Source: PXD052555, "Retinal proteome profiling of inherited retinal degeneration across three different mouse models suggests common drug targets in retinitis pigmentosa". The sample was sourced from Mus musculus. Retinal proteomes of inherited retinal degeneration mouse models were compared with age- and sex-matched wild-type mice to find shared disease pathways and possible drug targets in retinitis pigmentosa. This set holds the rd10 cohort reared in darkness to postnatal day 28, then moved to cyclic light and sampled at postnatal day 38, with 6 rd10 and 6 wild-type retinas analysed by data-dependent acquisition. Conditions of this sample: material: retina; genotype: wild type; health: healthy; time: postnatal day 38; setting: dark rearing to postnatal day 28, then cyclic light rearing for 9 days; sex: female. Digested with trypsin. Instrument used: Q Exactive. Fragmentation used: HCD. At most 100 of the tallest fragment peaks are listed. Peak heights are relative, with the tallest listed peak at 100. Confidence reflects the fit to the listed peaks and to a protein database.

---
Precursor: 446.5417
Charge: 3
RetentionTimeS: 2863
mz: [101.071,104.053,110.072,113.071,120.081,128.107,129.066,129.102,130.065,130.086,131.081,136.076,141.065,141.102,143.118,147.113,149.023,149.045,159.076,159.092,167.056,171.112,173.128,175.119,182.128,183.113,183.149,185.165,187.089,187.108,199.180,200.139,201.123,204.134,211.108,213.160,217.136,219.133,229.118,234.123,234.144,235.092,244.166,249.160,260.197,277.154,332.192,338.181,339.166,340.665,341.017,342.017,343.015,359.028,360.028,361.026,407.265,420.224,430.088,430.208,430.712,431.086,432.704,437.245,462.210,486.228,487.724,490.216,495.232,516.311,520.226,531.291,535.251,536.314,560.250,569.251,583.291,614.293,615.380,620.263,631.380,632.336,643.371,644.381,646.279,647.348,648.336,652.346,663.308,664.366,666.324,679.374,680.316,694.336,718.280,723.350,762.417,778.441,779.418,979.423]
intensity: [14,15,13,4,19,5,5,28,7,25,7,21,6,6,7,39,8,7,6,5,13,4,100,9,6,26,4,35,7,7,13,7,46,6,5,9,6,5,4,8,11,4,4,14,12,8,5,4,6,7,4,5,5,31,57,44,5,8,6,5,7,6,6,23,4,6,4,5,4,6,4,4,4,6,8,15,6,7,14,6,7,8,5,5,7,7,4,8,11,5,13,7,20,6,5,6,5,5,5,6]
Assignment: LSASDAGVSGC(cam)WK
Reliability: 90%
PTMs: carbamidomethylation on C11
Chemical formula: C56H88N16O20S
Bonds covered: 4 of 12
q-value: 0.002
Labelled peaks: y_1-H2O 129.102, y_1-NH3 130.086, y_1 147.113, imm W 159.092, a_2 173.128, b_2-H2O 183.113, b_2 201.123, a_3 244.166, y_8++ 432.704, y_9++ 490.216, y_11-H2O++ 560.250, y_11++ 569.251, y_9 979.423